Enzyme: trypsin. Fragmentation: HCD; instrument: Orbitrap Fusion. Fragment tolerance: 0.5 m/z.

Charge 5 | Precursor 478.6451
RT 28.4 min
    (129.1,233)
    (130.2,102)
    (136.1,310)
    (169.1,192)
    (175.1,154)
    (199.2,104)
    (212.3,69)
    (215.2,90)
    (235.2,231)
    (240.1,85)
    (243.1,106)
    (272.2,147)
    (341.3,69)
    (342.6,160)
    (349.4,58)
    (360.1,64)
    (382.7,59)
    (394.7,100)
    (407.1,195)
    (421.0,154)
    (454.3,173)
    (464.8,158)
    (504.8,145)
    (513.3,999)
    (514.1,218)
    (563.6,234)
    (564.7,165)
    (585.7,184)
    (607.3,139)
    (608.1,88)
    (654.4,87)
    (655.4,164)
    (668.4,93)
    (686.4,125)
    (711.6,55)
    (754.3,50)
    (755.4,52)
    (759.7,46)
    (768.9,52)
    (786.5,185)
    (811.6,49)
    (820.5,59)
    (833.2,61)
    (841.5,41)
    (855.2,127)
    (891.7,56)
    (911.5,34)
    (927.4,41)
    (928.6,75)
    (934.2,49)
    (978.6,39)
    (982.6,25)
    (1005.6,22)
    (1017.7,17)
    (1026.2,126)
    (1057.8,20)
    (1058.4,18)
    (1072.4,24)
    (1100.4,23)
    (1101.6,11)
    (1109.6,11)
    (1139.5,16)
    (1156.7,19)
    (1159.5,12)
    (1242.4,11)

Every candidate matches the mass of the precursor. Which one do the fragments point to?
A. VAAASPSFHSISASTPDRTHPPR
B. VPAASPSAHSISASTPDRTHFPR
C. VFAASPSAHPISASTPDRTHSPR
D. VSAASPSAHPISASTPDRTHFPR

B - VPAASPSAHSISASTPDRTHFPR.

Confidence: confident
Ions assigned: a(2) 169.1 | y(1) 175.1 | a(3) 240.1 | y(2) 272.2 | y(6)(2+) 407.1 | y(7)(2+) 464.8 | y(8)(2+) 513.3 | y(10)(2+) 607.3 | y(18)(3+) 655.4 | y(12)(2+) 686.4 | y(14)(2+) 786.5 | y(15)(2+) 855.2 | y(7)-17 911.5 | y(7) 928.6 | y(17)(2+) 934.2 | y(18)(2+) 982.6 | y(19)(2+) 1026.2